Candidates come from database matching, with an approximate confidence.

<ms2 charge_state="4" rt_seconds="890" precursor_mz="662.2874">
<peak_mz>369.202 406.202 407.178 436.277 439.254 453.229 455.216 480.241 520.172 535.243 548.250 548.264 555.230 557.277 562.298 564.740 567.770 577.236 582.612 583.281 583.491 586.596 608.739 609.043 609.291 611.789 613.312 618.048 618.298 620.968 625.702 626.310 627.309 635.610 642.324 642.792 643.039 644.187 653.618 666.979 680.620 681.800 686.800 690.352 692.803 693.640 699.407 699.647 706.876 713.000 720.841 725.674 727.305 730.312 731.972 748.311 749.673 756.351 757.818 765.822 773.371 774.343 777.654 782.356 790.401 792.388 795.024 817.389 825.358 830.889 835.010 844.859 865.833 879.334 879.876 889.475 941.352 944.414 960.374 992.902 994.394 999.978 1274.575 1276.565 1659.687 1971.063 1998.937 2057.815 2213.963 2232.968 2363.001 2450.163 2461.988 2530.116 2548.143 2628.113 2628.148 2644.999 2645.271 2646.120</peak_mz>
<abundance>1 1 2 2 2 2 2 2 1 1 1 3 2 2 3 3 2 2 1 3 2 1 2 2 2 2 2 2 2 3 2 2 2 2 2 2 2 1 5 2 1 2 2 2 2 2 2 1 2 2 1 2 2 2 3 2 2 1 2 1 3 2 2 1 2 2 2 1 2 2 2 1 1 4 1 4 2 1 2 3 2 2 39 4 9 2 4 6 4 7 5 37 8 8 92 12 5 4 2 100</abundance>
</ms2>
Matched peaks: y6 (790.401) | y7 +V (889.475) | y12++ (692.803) | y18+++ (731.972) | y19+++ +H (777.654) | y19++++ (583.491) | y20 +M (2461.988) | b4 (453.229) | b9++ (548.264) | b15++ (879.334) | b17++ +VQ (992.902) | y6-NH3 (773.371) | y13-H3PO4++ (727.305) | y19-H3PO4 (2232.968) | b12-H2O++ (686.800) | b13-H3PO4++ (730.312) | b14-H3PO4++ (765.822) | b15-H3PO4 (1659.687) | b16-H3PO4++ (879.876) | p (2646.120)
Putative peptide: ALMHHPDRHS(+79.97)GAS(+79.97)AEVQKEEEK
Certainty: 90%
Elemental formula: C103H166N34O42P2S
Theoretical neutral mass: 2645.1095 Da
Precursor error: +4.2 ppm
Protein match: DnaJ homolog subfamily C member 7 (DNAJC7, Q99615)
Protein positions: 405-426
Neutral mass: 2645.120 Da
Order not shown by the fragments: A1-L2, H5-H9, G11-E15, K18-K22

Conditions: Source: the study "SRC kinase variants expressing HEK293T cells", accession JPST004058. The sample originates from Homo sapiens. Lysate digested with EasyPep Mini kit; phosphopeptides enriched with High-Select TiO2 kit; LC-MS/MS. Experimental condition: strain: HEK293T; material: cell lysate; extract: TiO2 phosphopeptide enrichment. Proteolytic enzyme: trypsin.